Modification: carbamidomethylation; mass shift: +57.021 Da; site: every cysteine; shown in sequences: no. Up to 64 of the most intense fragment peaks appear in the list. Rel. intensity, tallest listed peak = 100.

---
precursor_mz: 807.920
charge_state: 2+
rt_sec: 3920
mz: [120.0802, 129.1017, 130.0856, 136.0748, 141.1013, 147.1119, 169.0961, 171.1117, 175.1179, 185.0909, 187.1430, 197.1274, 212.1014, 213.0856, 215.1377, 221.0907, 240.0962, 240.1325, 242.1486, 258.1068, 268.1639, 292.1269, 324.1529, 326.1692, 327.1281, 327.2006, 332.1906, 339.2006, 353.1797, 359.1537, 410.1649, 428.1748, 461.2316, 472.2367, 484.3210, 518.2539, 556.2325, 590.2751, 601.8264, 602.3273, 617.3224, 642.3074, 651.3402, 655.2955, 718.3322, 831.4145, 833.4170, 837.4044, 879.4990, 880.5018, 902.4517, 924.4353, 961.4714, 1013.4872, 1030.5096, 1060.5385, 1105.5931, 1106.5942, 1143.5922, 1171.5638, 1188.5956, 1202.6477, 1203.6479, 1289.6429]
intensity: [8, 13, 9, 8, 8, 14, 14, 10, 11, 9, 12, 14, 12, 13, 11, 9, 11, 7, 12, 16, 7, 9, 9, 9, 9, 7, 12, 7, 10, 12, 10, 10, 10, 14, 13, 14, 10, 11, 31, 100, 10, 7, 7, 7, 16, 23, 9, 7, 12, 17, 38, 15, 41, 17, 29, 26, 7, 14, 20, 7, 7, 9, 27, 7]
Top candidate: LTEQLQALQEEGQK
Confidence: 99%
Not ruled out: -
PTMs: none | Formula: C68H115N19O26 | Monoisotopic mass: 1613.8261 Da | Share of listed intensity explained: 31% | Source protein: Structural maintenance of chromosomes protein (SMC2, A0A671YH47) | Protein positions: 355-368 | Species: Sparus aurata | Order taken from the database: L1-T2, E3-Q4, G12-Q13
Fragment matches: y1-H2O at 129.10 | y1-NH3 at 130.09 | y1 at 147.11 | a2 at 187.14 | b2-H2O at 197.13 | b2 at 215.14 | b3-H2O at 326.17 | y3 at 332.19 | internal TEQ at 359.15 | y4 at 461.23 | b4 at 472.24 | y5 at 590.28 | y6 at 718.33 | y7 at 831.41 | y8 at 902.45 | y9-NH3 at 1013.49 | y9 at 1030.51 | y10 at 1143.59
Probably mixed in: GYAFNHSADFETVR [z=2] - y1 at 175.12 | b2 at 221.09 | b3 at 292.13 | y5 at 651.34 | y7 at 837.40 | y8 at 924.44

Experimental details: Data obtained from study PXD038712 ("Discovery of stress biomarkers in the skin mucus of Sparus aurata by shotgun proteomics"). Sampled organism(s): Sparus aurata. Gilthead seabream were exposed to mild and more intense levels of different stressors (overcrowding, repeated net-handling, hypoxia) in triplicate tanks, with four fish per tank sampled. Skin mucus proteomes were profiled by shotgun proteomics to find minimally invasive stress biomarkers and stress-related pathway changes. Conditions of this sample: material: skin mucus; treatment: hypoxia. The digesting enzyme was trypsin. The instrument was Q Exactive.